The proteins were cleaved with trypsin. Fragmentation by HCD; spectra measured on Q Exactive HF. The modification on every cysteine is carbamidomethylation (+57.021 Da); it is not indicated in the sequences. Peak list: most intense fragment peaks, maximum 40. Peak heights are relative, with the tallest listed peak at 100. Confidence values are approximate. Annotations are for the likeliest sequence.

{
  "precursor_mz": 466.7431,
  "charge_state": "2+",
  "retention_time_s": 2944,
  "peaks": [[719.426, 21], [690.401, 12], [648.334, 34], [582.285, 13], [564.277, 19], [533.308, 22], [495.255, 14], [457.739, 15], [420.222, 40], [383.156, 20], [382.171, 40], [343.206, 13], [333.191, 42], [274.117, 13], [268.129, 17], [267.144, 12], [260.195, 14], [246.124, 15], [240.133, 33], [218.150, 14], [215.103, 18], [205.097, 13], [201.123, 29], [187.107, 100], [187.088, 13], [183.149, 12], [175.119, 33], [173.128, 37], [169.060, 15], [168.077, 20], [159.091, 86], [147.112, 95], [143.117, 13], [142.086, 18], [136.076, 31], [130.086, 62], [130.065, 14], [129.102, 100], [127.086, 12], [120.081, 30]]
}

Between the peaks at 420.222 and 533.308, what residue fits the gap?
The observed gap, 113.086, agrees with the residue mass of leucine or isoleucine (L/I), 113.084.

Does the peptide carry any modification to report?
None to report.

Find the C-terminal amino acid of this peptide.
Lysine, symbol K.

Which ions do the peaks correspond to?
y(1) at 147.112, y(2) at 333.191, y(3) at 420.222, y(4) at 533.308, y(5) at 648.334, y(1)-H2O at 129.102, y(1)-NH3 at 130.086, b(2)-H2O at 168.077, b(2)-NH3 at 169.060, b(3)-H2O at 267.144, b(3)-NH3 at 268.129, b(4)-H2O at 382.171, b(4)-NH3 at 383.156, b(5)-H2O at 495.255, b(6)-H2O at 582.285, p-H2O 2+ at 457.739, internal-LS-CO at 173.128, internal-VD-CO at 187.107, internal-LS at 201.123, internal-VD at 215.103, internal-SW-CO at 246.124, internal-SW at 274.117, immonium W at 159.091

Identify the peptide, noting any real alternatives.
QGVDLSWK
Certainty: confident, 99%